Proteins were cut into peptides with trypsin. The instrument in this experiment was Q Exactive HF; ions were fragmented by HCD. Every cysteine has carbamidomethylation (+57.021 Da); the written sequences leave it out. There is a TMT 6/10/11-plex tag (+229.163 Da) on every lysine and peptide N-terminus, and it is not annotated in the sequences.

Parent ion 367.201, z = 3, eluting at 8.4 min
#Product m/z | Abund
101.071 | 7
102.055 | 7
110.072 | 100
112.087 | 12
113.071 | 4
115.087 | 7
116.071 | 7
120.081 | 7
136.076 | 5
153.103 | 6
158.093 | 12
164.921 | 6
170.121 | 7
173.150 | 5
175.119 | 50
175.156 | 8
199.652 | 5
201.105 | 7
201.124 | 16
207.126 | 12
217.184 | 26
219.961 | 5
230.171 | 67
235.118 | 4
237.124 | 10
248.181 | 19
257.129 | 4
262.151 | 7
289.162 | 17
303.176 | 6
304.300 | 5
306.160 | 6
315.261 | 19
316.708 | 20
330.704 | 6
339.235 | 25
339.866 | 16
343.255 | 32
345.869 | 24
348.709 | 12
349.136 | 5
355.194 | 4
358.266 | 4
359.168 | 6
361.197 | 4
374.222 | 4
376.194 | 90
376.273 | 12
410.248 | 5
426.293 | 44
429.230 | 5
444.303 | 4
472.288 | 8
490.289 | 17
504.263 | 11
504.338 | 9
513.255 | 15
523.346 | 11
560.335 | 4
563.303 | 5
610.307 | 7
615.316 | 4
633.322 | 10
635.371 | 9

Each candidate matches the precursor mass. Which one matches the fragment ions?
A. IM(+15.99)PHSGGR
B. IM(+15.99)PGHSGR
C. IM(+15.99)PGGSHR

The peptide is IM(+15.99)PHSGGR (A). Matched fragment ions of the b and y series: 8 for A, 6 for B and 6 for C.

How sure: confident, 99%
Labelled peaks:
immonium H 110.07
y4 376.19
whole tag 230.17
y1 175.12
b2-CH4SO 426.29
b1 343.26
prec-CH4SO³⁺ 345.87
a1 315.26
y3 289.16
b2 490.29
y5 513.26
immonium R-NH3 112.09
internal PH-CO 207.13
y1-NH3 158.09
b3-CH4SO 523.35
y6 610.31
y4-NH3 359.17
internal PH 235.12
prec-H2O³⁺ 361.20
y5²⁺ 257.13